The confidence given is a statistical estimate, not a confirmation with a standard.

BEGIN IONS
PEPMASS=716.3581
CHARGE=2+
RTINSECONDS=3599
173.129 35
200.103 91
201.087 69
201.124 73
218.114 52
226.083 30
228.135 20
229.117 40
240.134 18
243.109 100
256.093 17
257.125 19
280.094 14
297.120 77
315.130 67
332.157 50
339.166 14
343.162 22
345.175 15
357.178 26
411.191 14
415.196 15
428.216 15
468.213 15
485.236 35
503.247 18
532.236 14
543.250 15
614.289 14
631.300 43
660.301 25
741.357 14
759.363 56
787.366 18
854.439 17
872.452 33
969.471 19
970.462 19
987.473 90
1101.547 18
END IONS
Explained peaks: 218.114 y2 +QA | 332.157 y3 +N | 201.124 b2 +VT | 345.175 b4 +GS | 503.247 b6 +SA | 631.300 b7 +Q | 759.363 b8 +Q | 872.452 b9 +I | 987.473 b10 +D | 200.103 y2-18 | 201.087 y2-17 | 315.130 y3-17 | 428.216 y4-17 | 240.134 b3-18 | 485.236 b6-18 | 741.357 b8-18 | 854.439 b9-18 | 969.471 b10-18 | 173.129 a2 | 228.135 IN internal | 229.117 ID internal | 243.109 NQ internal | 257.125 QQ internal | 343.162 DIN internal | 357.178 QID internal | 415.196 SAQQ internal
ID: VTGSSAQQIDINQA
Conf.: 0.99
Next best: nothing close
Precursor mass error: +1.1 ppm; Backbone bonds with an ion: 9 of 13; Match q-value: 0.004; Measured neutral mass: 1430.702 Da; Peptide ends: one end was not made by the enzyme; Residues the ladder does not order: V1-T2, G3-S4, S5-A6, Q13-A14

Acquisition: Species listed for the study: Ramazzottius varieornatus and Hypsibius exemplaris. Storage cells from 100 starved adults per replicate isolated in HBSS, filtered (35 µm), processed with iST kit (lysis, trypsin digestion); nanoLC C18 120 min gradient, Orbitrap Exploris 480 with FAIMS (CV -45/-60), DDA HCD. Conditions of this sample: material: storage cells; treatment: starved 48 h. The protein sample was treated with trypsin for digestion. Spectra were recorded on Orbitrap Exploris 480 using HCD fragmentation.